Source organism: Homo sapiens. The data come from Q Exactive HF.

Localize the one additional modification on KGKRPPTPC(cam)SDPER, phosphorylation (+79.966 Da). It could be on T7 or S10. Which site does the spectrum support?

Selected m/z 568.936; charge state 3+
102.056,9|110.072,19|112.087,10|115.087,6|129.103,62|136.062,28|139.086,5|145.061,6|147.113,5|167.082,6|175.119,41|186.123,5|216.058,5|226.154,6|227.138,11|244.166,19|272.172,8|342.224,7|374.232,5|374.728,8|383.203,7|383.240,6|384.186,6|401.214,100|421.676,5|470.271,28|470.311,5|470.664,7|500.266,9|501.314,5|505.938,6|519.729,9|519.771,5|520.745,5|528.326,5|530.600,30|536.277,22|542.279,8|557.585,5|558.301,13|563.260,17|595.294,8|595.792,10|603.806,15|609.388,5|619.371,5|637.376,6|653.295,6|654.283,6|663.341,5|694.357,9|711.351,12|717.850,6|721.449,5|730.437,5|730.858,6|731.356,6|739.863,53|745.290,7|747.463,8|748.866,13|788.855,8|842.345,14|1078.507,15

The modification is assigned to S10: KGKRPPTPC(cam)S(ph)DPER. b7^2 at 383.240 and y7^2 at 470.664 will fit S10 but will not fit T7.

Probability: 0.98
Annotation: y1 at 175.119, y3 at 401.214, y7^2 at 470.664, y13^2 at 788.855, b2 at 186.123, b7^2 at 383.240, y3-H2O at 383.203, y3-NH3 at 384.186, y6-H3PO4 at 745.290, y7-H3PO4 at 842.345, y7-H3PO4^2 at 421.676, y12-H3PO4^2 at 711.351, y13-H3PO4^2 at 739.863, b7-H2O at 747.463, b7-H2O^2 at 374.232, b7-NH3^2 at 374.728, b11-H3PO4^2 at 603.806, precursor-H3PO4^3 at 536.277, precursor-NH3^3 at 563.260, internal GKR at 342.224, E immonium at 102.056, R-NH3 immonium at 112.087